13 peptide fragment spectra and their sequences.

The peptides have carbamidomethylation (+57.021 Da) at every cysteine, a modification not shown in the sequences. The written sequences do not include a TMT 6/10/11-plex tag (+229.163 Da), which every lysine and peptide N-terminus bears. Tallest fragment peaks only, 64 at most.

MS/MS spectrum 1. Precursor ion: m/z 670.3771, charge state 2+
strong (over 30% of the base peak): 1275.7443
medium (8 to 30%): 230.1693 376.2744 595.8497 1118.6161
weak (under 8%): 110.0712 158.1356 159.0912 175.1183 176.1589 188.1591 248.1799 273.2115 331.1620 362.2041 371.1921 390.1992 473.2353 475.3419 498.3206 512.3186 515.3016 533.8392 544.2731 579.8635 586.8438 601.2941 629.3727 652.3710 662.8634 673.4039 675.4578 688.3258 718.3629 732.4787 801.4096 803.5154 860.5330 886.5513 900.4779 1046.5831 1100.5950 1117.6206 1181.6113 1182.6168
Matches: {"CM[+15.9949]AGSLVK": 0.90}
Modifications: oxidation on M2
Cleavages seen: 6 of 7
Protein: PDZ domain-containing protein (NEMVEDRAFT_v1g101975, A7S2D9)
Protein's organism: Nematostella vectensis
Precursor neutral mass: 1338.740 Da
Order not shown by the fragments: S5-L6
What each peak is: {"intact tag": 230.1693, "y1": 376.2744, "b1": 390.1992, "b7-CH4SO": 900.4779, "y7-CH4SO": 886.5513, "y2": 475.3419, "a1": 362.2041, "y5": 732.4787, "y6": 803.5154, "b6-CH4SO": 801.4096, "b5-CH4SO": 688.3258, "b3-CH4SO": 544.2731, "b2-CH4SO": 473.2353, "b4-CH4SO": 601.2941, "y4": 675.4578}

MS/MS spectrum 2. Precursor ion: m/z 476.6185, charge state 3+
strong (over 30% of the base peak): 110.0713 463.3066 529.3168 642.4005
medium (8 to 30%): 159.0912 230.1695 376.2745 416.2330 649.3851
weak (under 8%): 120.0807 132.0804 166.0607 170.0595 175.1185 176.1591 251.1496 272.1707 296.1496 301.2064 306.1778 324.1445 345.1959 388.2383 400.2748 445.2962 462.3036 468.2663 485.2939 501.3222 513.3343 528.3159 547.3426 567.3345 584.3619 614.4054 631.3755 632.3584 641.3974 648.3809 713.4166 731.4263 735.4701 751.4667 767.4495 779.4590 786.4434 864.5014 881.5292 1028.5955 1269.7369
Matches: {"DALLHWSK": 0.99}
Modifications: only the fixed ones
Cleavages seen: 7 of 7
Protein: Calponin-homology (CH) domain-containing protein (NEMVEDRAFT_v1g211305, A7SF38)
Protein's organism: Nematostella vectensis
Precursor neutral mass: 1426.834 Da
Order not shown by the fragments: none
What each peak is: {"imm(H)": 110.0713, "b3": 529.3168, "b4": 642.4005, "y2": 463.3066, "y3": 649.3851, "imm(W)": 159.0912, "b2": 416.2330, "intact tag": 230.1695, "y1": 376.2745, "b5": 779.4590, "y4": 786.4434, "a3": 501.3222, "a4": 614.4054, "b1": 345.1959, "a5": 751.4667, "y3-NH3": 632.3584, "a2": 388.2383, "internal HW-CO": 296.1496, "internal HW": 324.1445, "y3-H2O": 631.3755, "internal LH": 251.1496, "y2-H2O": 445.2962}

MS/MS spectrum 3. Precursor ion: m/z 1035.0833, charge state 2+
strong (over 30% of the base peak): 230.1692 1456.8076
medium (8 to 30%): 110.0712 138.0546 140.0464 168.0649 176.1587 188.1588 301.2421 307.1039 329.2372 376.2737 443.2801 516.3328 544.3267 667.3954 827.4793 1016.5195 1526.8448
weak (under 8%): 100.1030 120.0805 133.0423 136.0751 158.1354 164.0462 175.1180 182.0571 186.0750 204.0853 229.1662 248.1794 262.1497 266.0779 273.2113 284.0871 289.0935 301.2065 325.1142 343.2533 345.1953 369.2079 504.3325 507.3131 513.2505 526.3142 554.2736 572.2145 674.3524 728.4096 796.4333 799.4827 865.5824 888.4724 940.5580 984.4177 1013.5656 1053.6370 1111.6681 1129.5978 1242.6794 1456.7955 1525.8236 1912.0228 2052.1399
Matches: {"VNTPSVLLGYEYQK": 0.99}
Modifications: only the fixed ones
Cleavages seen: 11 of 13
Protein: CEP76/DRC7 peptidase-like domain-containing protein (NEMVEDRAFT_v1g145898, A7T4T2)
Protein's organism: Nematostella vectensis
Precursor neutral mass: 2068.152 Da
Order not shown by the fragments: P4-S5, G9-Y10
What each peak is: {"intact tag": 230.1692, "y1": 376.2737, "b2": 443.2801, "b3": 544.3267, "b1": 329.2372, "a1": 301.2421, "a3": 516.3328, "y6": 1016.5195, "b6": 827.4793, "y3": 667.3954, "imm(Y)": 136.0751, "b5": 728.4096, "b7": 940.5580, "y2": 504.3325, "y8": 1242.6794, "y4": 796.4333, "y11": 1525.8236, "b8": 1053.6370, "y7": 1129.5978, "a6": 799.4827, "b3-H2O": 526.3142}

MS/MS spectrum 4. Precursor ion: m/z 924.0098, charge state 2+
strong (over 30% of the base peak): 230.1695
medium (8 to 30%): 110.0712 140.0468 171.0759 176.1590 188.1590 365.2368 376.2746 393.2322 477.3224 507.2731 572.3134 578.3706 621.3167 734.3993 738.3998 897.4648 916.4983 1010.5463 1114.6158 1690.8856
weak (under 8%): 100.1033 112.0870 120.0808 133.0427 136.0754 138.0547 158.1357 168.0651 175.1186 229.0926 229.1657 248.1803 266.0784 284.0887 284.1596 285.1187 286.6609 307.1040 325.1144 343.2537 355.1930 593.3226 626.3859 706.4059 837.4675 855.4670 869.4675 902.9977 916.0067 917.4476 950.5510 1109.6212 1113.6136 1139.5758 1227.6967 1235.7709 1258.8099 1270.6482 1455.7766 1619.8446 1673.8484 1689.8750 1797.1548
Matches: {"YNNLYLVCTTK": 0.99}
Modifications: only the fixed ones
Cleavages seen: 10 of 10
Protein: MHD domain-containing protein (NEMVEDRAFT_v1g162648, A7RTW3)
Protein's organism: Nematostella vectensis
Precursor neutral mass: 1846.005 Da
Order not shown by the fragments: none
What each peak is: {"intact tag": 230.1695, "y1": 376.2746, "b3": 621.3167, "b4": 734.3993, "b5": 897.4648, "b1": 393.2322, "y4": 738.3998, "a1": 365.2368, "y3": 578.3706, "y2": 477.3224, "b6": 1010.5463, "b2": 507.2731, "a4": 706.4059, "y5": 837.4675, "imm(Y)": 136.0754, "y6": 950.5510, "a3": 593.3226, "b7": 1109.6212, "imm(C(cam))": 133.0427, "a5": 869.4675, "y7": 1113.6136}

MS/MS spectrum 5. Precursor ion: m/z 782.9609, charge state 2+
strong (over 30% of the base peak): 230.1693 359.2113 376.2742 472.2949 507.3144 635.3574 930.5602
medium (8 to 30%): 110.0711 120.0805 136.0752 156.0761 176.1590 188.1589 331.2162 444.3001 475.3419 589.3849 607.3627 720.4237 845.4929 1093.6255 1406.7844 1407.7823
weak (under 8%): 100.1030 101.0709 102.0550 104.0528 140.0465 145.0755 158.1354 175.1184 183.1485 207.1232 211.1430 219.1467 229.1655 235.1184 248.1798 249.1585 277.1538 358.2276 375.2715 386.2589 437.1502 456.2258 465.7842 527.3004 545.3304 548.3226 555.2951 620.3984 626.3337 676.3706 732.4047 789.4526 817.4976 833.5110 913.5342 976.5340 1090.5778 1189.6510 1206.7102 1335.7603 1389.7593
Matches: {"ELYPLMNVK": 0.99}
Modifications: only the fixed ones
Cleavages seen: 8 of 8
Protein: Sarcosine dehydrogenase, mitochondrial (NEMVEDRAFT_v1g174872, A7SVT6)
Protein's organism: Nematostella vectensis
Precursor neutral mass: 1563.907 Da
Order not shown by the fragments: none
What each peak is: {"intact tag": 230.1693, "y1": 376.2742, "y6": 930.5602, "b2": 472.2949, "b3": 635.3574, "b1": 359.2113, "y4": 720.4237, "a3": 607.3627, "a1": 331.2162, "a2": 444.3001, "y7": 1093.6255, "y3": 589.3849, "y2": 475.3419, "imm(Y)": 136.0752, "b5": 845.4929, "b7": 1090.5778, "y8": 1206.7102, "b6": 976.5340, "y5": 833.5110, "internal LY-CO": 249.1585, "b8": 1189.6510, "internal LY": 277.1538, "internal PLMN": 456.2258, "internal PL": 211.1430, "a5": 817.4976, "internal PL-CO": 183.1485, "imm(E)": 102.0550, "imm(M)": 104.0528, "internal PLMNV": 555.2951, "y6-NH3": 913.5342, "y6^2+": 465.7842, "b4": 732.4047}

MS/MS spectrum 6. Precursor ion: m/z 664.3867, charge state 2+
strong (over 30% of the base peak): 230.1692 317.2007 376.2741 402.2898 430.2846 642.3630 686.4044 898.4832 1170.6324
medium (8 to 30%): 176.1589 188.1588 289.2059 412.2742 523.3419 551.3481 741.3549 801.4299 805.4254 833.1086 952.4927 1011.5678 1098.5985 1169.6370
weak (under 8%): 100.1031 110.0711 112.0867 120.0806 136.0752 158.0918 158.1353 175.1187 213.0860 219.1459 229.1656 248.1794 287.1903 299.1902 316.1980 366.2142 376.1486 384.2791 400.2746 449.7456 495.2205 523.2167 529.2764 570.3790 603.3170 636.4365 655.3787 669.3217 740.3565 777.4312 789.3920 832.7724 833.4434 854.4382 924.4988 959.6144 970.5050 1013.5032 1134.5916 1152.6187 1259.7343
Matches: {"SLPDYFK": 0.99}
Modifications: only the fixed ones
Cleavages seen: 6 of 6
Protein: PH domain-containing protein (NEMVEDRAFT_v1g239456, A7RMV2)
Protein's organism: Nematostella vectensis
Precursor neutral mass: 1326.759 Da
Order not shown by the fragments: none
What each peak is: {"intact tag": 230.1692, "b1": 317.2007, "y5": 898.4832, "y3": 686.4044, "b2": 430.2846, "b4": 642.3630, "a2": 402.2898, "y1": 376.2741, "y2": 523.3419, "a1": 289.2059, "y6": 1011.5678, "b5": 805.4254, "y4": 801.4299, "b6": 952.4927, "b2-H2O": 412.2742, "internal PD": 213.0860, "precursor-H2O^2+": 655.3787, "imm(Y)": 136.0752, "internal PDY": 376.1486, "imm(F)": 120.0806, "a6": 924.4988, "y5^2+": 449.7456, "a5": 777.4312, "internal PDYF": 523.2167}

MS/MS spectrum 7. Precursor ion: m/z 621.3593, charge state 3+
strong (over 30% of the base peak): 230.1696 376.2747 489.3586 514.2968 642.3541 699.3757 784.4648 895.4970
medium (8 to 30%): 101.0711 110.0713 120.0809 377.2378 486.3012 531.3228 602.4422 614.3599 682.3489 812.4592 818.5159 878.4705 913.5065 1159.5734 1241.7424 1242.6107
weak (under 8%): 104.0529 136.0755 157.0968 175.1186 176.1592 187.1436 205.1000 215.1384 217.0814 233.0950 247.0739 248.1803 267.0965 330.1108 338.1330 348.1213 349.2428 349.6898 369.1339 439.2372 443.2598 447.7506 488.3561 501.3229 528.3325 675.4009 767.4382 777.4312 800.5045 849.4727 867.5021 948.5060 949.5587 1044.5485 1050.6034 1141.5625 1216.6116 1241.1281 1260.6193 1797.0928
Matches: {"FHQGLTMDTILK": 0.99}
Modifications: only the fixed ones
Cleavages seen: 11 of 11
Precursor neutral mass: 1861.056 Da
Order not shown by the fragments: none
What each peak is: {"b4": 699.3757, "y2": 489.3586, "y1": 376.2747, "b6-H2O": 895.4970, "b3": 642.3541, "b2": 514.2968, "a5": 784.4648, "intact tag": 230.1696, "b5": 812.4592, "b8": 1159.5734, "y3": 602.4422, "y5": 818.5159, "b6": 913.5065, "b9-H2O": 1242.6107, "imm(Q)": 101.0711, "a2": 486.3012, "imm(H)": 110.0713, "imm(F)": 120.0809, "b1": 377.2378, "a3": 614.3599, "b4-NH3": 682.3489, "y6": 949.5587, "internal TMD": 348.1213, "y7": 1050.6034, "internal TM-CO": 205.1000, "internal LT-CO": 187.1436, "b7": 1044.5485, "imm(M)": 104.0529, "internal TM": 233.0950, "b8-H2O": 1141.5625, "internal DT": 217.0814, "internal MD": 247.0739, "a1": 349.2428, "b9": 1260.6193, "y5-H2O": 800.5045, "internal LT": 215.1384, "internal TMD-H2O": 330.1108}

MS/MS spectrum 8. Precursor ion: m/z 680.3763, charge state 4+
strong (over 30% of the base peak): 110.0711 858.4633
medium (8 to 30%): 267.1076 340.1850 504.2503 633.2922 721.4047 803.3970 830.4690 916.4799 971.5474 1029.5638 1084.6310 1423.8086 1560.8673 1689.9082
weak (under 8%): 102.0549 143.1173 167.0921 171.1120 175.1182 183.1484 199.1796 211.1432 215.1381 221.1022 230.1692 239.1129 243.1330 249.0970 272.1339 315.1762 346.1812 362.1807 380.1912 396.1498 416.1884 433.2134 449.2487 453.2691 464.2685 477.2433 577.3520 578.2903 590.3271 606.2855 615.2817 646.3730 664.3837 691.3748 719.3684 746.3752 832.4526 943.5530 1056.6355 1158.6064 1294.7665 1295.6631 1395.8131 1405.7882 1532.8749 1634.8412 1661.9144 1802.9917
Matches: {"SFISGHILPIEHELLGIEASGNR": 0.99}
Modifications: only the fixed ones
Cleavages seen: 19 of 22
Protein: Acyl-CoA dehydrogenase family member 10 (NEMVEDRAFT_v1g102677, A7S305)
Protein's organism: Nematostella vectensis
Precursor neutral mass: 2717.476 Da
Order not shown by the fragments: S1-F2, P9-I10, G21-N22
What each peak is: {"imm(H)": 110.0711, "b6": 858.4633, "y8": 803.3970, "a6": 830.4690, "b5": 721.4047, "b8": 1084.6310, "b7": 971.5474, "b13": 1689.9082, "b11": 1423.8086, "b12": 1560.8673, "y9": 916.4799, "y6": 633.2922, "y5": 504.2503, "y10": 1029.5638, "internal PIE": 340.1850, "internal EH": 267.1076, "internal LP-CO": 183.1484, "internal PIEHEL": 719.3684, "y1": 175.1182, "internal LP": 211.1432, "b4": 664.3837, "imm(E)": 102.0549, "internal PIEHE": 606.2855, "y7": 746.3752, "y11": 1158.6064, "b2": 464.2685, "b10": 1294.7665, "a7": 943.5530, "y4": 433.2134, "b3": 577.3520, "internal EH-H2O": 249.0970, "internal PIEH": 477.2433, "b11-H2O": 1405.7882, "y12": 1295.6631, "b14": 1802.9917, "a13": 1661.9144, "y15": 1634.8412, "internal EHE": 396.1498, "a12": 1532.8749, "internal EH-CO": 239.1129, "internal LPIE": 453.2691, "y3": 346.1812, "internal LG-CO": 143.1173, "internal IEH-H2O": 362.1807, "internal IE-CO": 215.1381, "internal IE": 243.1330, "internal IEH": 380.1912, "y4-NH3": 416.1884, "b4-H2O": 646.3730, "a11": 1395.8131, "y2-NH3": 272.1339, "y6-H2O": 615.2817, "a8": 1056.6355, "internal LG": 171.1120, "intact tag": 230.1692}

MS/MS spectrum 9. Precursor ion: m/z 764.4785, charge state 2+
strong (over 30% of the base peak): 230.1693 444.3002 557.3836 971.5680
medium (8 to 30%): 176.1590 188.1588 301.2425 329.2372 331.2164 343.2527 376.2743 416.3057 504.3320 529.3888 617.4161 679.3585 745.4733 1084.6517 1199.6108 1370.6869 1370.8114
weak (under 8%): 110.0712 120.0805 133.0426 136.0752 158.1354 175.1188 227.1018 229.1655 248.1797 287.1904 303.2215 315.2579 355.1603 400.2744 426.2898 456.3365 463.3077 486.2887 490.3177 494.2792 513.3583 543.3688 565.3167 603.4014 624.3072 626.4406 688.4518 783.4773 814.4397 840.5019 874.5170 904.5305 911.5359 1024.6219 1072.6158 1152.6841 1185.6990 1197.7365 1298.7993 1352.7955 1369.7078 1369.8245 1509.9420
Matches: {"TLLPEGALQK": 0.99}
Modifications: only the fixed ones
Cleavages seen: 9 of 9
Protein: Transcription elongation factor, mitochondrial (NEMVEDRAFT_v1g245243, A7SH52)
Protein's organism: Nematostella vectensis
Precursor neutral mass: 1526.942 Da
Order not shown by the fragments: none
What each peak is: {"intact tag": 230.1693, "y7": 971.5680, "b2": 444.3002, "b3": 557.3836, "y1": 376.2743, "b1": 331.2164, "y5": 745.4733, "y2": 504.3320, "a3": 529.3888, "y8": 1084.6517, "y3": 617.4161, "a2": 416.3057, "a1": 303.2215, "y9": 1197.7365, "b7": 911.5359, "b5": 783.4773, "y6": 874.5170, "b2-H2O": 426.2898, "b9": 1152.6841, "y7^2+": 486.2887, "y4": 688.4518, "b8": 1024.6219, "b6": 840.5019, "internal PEGA": 355.1603, "internal PE": 227.1018}

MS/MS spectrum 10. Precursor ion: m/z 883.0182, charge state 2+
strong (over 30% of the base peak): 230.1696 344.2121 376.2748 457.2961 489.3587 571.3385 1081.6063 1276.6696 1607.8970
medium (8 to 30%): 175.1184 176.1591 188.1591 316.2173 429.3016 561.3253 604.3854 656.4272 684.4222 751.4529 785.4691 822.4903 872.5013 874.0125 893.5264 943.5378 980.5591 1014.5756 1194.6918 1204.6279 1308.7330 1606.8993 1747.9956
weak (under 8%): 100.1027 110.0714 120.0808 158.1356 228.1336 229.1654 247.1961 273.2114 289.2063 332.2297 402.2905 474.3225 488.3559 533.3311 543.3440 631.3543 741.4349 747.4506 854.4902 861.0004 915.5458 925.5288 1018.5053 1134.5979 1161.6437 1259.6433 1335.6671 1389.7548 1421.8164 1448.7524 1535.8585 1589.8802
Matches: {"NLNITSAAFDLK": 0.99}
Modifications: only the fixed ones
Cleavages seen: 11 of 11
Precursor neutral mass: 1764.022 Da
Order not shown by the fragments: none
What each peak is: {"intact tag": 230.1696, "y2": 489.3587, "b3": 571.3385, "b1": 344.2121, "y1": 376.2748, "b10": 1276.6696, "y8": 1081.6063, "b2": 457.2961, "b4": 684.4222, "y7": 980.5591, "y5": 822.4903, "b5": 785.4691, "b8": 1014.5756, "a2": 429.3016, "b7": 943.5378, "a4": 656.4272, "y3": 604.3854, "y4": 751.4529, "b6": 872.5013, "y10": 1308.7330, "y6": 893.5264, "a1": 316.2173, "y9": 1194.6918, "precursor-H2O^2+": 874.0125, "a3": 543.3440, "y11": 1421.8164, "b6-H2O": 854.4902, "b7-H2O": 925.5288, "b9": 1161.6437, "b11": 1389.7548, "b10-NH3": 1259.6433, "a7": 915.5458, "internal LN": 228.1336, "imm(F)": 120.0808}

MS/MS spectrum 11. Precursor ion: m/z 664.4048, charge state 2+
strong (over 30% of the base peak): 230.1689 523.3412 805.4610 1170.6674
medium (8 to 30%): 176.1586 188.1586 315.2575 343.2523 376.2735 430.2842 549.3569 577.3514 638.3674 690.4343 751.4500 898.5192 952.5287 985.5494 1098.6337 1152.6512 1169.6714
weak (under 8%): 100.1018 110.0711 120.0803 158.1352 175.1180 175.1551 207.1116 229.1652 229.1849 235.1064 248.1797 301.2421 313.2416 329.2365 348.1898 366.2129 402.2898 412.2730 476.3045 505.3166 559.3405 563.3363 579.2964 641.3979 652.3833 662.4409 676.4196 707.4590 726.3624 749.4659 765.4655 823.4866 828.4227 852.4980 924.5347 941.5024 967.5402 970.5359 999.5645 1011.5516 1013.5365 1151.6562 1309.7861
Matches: {"LSFIDFK": 0.99}
Modifications: only the fixed ones
Cleavages seen: 6 of 6
Protein: Inositol polyphosphate-related phosphatase domain-containing protein (NEMVEDRAFT_v1g248701, A7T4D0)
Protein's organism: Nematostella vectensis
Precursor neutral mass: 1326.795 Da
Order not shown by the fragments: none
What each peak is: {"intact tag": 230.1689, "y2": 523.3412, "b5": 805.4610, "b1": 343.2523, "y6": 985.5494, "y1": 376.2735, "a1": 315.2575, "b2": 430.2842, "b3": 577.3514, "y3": 638.3674, "b4": 690.4343, "y4": 751.4500, "y5": 898.5192, "b6": 952.5287, "a3": 549.3569, "a4": 662.4409, "imm(F)": 120.0803, "b3-H2O": 559.3405, "a2": 402.2898, "a6": 924.5347, "b2-H2O": 412.2730, "internal SF": 235.1064, "internal SF-CO": 207.1116, "y6-H2O": 967.5402, "internal SFI": 348.1898}

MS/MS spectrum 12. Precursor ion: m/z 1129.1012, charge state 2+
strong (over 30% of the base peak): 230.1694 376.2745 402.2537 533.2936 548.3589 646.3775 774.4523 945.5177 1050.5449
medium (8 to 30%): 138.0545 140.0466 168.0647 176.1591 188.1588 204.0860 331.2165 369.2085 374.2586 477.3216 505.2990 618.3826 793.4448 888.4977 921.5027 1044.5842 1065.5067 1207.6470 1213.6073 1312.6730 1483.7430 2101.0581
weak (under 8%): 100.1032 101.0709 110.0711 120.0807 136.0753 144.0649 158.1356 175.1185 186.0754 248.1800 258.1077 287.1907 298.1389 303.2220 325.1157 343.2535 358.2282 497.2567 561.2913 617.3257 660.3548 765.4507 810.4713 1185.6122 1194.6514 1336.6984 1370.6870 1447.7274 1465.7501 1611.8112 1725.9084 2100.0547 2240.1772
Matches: {"TAMLFQEYVGNPEATK": 0.99}
Modifications: only the fixed ones
Cleavages seen: 14 of 15
Protein: Acyl-CoA synthetase family member 2, mitochondrial (NEMVEDRAFT_v1g219471, A7SYF0)
Protein's organism: Nematostella vectensis
Precursor neutral mass: 2256.188 Da
Order not shown by the fragments: P12-E13
What each peak is: {"intact tag": 230.1694, "y5": 774.4523, "b3": 533.2936, "b4": 646.3775, "y1": 376.2745, "b2": 402.2537, "y7": 945.5177, "y3": 548.3589, "b7": 1050.5449, "b5": 793.4448, "y2": 477.3216, "b6": 921.5027, "b8": 1213.6073, "b1": 331.2165, "y8": 1044.5842, "y9": 1207.6470, "a3": 505.2990, "a4": 618.3826, "a2": 374.2586, "y6": 888.4977, "b9": 1312.6730, "b11": 1483.7430, "y10": 1336.6984, "a5": 765.4507, "imm(F)": 120.0807, "a1": 303.2220, "internal PEA": 298.1389, "a8": 1185.6122, "imm(Y)": 136.0753, "y12": 1611.8112, "y11-NH3": 1447.7274, "imm(Q)": 101.0709, "internal QE": 258.1077}

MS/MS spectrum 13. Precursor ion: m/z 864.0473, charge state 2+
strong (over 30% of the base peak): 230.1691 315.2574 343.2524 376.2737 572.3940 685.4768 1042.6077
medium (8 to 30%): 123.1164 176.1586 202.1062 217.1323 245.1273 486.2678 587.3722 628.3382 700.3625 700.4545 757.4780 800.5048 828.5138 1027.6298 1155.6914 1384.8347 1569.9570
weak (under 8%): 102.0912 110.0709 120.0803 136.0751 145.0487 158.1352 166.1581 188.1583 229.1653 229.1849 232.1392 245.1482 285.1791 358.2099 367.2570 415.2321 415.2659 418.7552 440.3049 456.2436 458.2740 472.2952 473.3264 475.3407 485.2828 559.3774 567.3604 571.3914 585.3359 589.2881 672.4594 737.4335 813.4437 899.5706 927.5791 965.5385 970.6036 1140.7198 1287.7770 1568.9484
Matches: {"LPFLGAVDIPVK": 0.99}
Modifications: only the fixed ones
Cleavages seen: 11 of 11
Protein: Uncharacterized protein (NEMVEDRAFT_v1g198466, A7RKL1)
Protein's organism: Nematostella vectensis
Precursor neutral mass: 1726.080 Da
Order not shown by the fragments: none
What each peak is: {"intact tag": 230.1691, "y3": 572.3940, "b1": 343.2524, "a1": 315.2574, "y1": 376.2737, "b8": 1042.6077, "y4": 685.4768, "y11": 1384.8347, "internal PF": 245.1273, "y5": 800.5048, "y8": 1027.6298, "b9": 1155.6914, "b3": 587.3722, "b4": 700.4545, "internal PF-CO": 217.1323, "b5": 757.4780, "b6": 828.5138, "internal PFLGA": 486.2678, "y6": 899.5706, "a4": 672.4594, "internal PFLGAV": 585.3359, "y9": 1140.7198, "b7": 927.5791, "internal PFL": 358.2099, "a3": 559.3774, "y7": 970.6036, "b2": 440.3049, "internal PFLG": 415.2321, "y2": 475.3407, "y10": 1287.7770, "imm(F)": 120.0803}

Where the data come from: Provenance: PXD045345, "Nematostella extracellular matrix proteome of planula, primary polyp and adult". Sample: Nematostella vectensis. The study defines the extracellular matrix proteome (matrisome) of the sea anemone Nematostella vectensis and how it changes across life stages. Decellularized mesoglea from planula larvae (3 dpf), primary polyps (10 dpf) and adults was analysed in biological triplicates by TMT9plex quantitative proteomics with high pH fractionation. For digestion, trypsin was used. Tandem mass spectra were obtained on Q Exactive.